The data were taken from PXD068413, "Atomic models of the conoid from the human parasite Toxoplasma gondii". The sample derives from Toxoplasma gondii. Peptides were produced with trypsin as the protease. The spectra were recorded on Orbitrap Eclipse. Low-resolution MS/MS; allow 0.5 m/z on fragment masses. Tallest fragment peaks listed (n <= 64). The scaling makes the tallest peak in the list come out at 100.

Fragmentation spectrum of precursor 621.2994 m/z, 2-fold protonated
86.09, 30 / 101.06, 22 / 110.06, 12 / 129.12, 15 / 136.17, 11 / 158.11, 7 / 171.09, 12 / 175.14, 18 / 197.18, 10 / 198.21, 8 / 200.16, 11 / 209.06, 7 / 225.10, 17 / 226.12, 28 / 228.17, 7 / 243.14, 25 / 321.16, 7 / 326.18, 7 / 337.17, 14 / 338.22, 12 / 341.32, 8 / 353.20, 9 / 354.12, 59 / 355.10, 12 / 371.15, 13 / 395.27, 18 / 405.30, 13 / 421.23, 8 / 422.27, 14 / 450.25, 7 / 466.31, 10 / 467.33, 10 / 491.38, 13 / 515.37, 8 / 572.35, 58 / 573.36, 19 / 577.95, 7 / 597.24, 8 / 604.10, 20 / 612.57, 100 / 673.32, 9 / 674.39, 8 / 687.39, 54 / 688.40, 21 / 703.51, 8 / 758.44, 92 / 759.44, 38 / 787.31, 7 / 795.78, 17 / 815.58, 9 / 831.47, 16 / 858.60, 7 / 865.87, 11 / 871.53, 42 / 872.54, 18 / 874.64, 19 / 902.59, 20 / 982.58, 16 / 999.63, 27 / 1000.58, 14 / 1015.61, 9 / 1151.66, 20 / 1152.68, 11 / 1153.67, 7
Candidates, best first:
  QNQLADSFYR: 99%
Calculated monoisotopic mass: 1240.5836 Da; Precursor error: +0.5 ppm; Explained intensity: 65%; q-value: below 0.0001; From protein: Proteophosphoglycan PPG1 (PPG1, A0A125YQC7); Protein positions: 675-684; Protein's organism: Toxoplasma gondii; Precursor neutral mass: 1240.584 Da
Explained peaks: 612.57 = prec-H2O++; 758.44 = y6+; 354.12 = b3-NH3+; 572.35 = y4+; 687.39 = y5+; 871.53 = y7+; 759.44 = y6+ 13C; 86.09 = Imm-L/I; 226.12 = b2-NH3+; 999.63 = y8+; 243.14 = b2+; 101.06 = a1+; 688.40 = y5+ 13C; 573.36 = y4+ 13C; 872.54 = y7+ 13C; 175.14 = y1+; 225.10 = b2-H2O+; 982.58 = y8-NH3+; 1000.58 = y8+ 13C; 371.15 = b3+; 355.10 = b3-NH3+ 13C; 338.22 = y2+; 136.17 = Imm-Y; 466.31 = b4-H2O+; 353.20 = b3-H2O+; 158.11 = y1-NH3+; 321.16 = y2-NH3+